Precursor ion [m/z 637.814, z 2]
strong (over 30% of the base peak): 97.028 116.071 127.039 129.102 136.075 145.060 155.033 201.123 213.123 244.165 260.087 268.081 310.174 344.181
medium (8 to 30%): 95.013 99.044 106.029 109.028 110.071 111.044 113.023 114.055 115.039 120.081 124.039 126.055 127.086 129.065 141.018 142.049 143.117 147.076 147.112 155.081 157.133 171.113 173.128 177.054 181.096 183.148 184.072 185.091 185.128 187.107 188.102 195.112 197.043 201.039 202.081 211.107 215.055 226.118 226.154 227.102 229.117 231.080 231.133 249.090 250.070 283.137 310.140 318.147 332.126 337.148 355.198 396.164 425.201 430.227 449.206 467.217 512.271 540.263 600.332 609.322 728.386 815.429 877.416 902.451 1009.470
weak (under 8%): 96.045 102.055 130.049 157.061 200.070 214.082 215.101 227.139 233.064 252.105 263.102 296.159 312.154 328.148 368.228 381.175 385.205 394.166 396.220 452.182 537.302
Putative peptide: SGDLSSGAGLGEPK
Estimated confidence: firm, 99%
Modified residues: none
Molecular formula: C52H87N15O22
Monoisotopic mass: 1273.6150 Da
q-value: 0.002
Precursor neutral mass: 1273.613 Da
Cleavage: one end was not made by the enzyme
Order taken from the database: S1-G2, G7-A8, G9-L10, G11-E12
Peak labels: 260.087 is b(3) | 244.165 is y(2) | 129.102 is y(1)-H2O | 145.060 is b(2) | 902.451 is y(10) | 815.429 is y(9) | 355.198 is y(3)-H2O | 728.386 is y(8) | 147.112 is y(1) | 430.227 is y(4) | 226.154 is y(2)-H2O | 600.332 is y(6) | 102.055 is E immonium | 227.139 is y(2)-NH3

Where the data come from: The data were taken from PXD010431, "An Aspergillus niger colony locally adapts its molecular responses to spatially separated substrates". The sample under study is from Aspergillus niger. Conditions of this sample: extract: tryptic peptides. Enzyme used for proteolysis: trypsin. Note that the instrument was Q Exactive.